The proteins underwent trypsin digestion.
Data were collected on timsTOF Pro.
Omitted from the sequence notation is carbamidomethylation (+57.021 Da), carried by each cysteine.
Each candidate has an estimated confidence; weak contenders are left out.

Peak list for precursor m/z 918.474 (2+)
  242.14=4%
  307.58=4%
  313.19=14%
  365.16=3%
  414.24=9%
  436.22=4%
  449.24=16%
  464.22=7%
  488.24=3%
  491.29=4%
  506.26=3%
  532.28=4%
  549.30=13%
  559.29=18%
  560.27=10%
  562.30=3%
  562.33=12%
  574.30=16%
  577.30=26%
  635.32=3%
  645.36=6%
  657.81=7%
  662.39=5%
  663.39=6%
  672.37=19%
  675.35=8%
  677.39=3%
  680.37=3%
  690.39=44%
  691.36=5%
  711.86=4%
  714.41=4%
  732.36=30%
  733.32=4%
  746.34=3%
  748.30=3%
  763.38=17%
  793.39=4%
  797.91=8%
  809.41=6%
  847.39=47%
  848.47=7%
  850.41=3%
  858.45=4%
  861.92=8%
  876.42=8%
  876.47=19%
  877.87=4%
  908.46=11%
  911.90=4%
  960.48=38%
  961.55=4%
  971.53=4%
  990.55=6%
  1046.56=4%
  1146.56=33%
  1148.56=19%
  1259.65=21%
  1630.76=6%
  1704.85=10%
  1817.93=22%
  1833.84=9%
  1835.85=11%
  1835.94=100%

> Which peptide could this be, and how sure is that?
IQATYIWIDGTGENVR, 99%

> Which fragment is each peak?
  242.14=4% n/a
  307.58=4% n/a
  313.19=14% b3
  365.16=3% n/a
  414.24=9% b4
  436.22=4% n/a
  449.24=16% int. ATYI
  464.22=7% int. QATY
  488.24=3% n/a
  491.29=4% n/a
  506.26=3% n/a
  532.28=4% n/a
  549.30=13% a5
  559.29=18% b5-H2O
  560.27=10% b5-NH3
  562.30=3% n/a
  562.33=12% n/a
  574.30=16% y5
  577.30=26% b5
  635.32=3% n/a
  645.36=6% n/a
  657.81=7% n/a
  662.39=5% a6
  663.39=6% n/a
  672.37=19% b6-H2O
  675.35=8% y6
  677.39=3% n/a
  680.37=3% n/a
  690.39=44% b6
  691.36=5% n/a
  711.86=4% y12++
  714.41=4% n/a
  732.36=30% y7
  733.32=4% n/a
  746.34=3% n/a
  748.30=3% n/a
  763.38=17% n/a
  793.39=4% n/a
  797.91=8% n/a
  809.41=6% n/a
  847.39=47% y8
  848.47=7% a7
  850.41=3% n/a
  858.45=4% b7-H2O
  861.92=8% y15++
  876.42=8% n/a
  876.47=19% b7
  877.87=4% n/a
  908.46=11% n/a
  911.90=4% n/a
  960.48=38% y9
  961.55=4% n/a
  971.53=4% b8-H2O
  990.55=6% n/a
  1046.56=4% n/a
  1146.56=33% y10
  1148.56=19% n/a
  1259.65=21% y11
  1630.76=6% n/a
  1704.85=10% y15-H2O
  1817.93=22% n/a
  1833.84=9% n/a
  1835.85=11% n/a
  1835.94=100% prec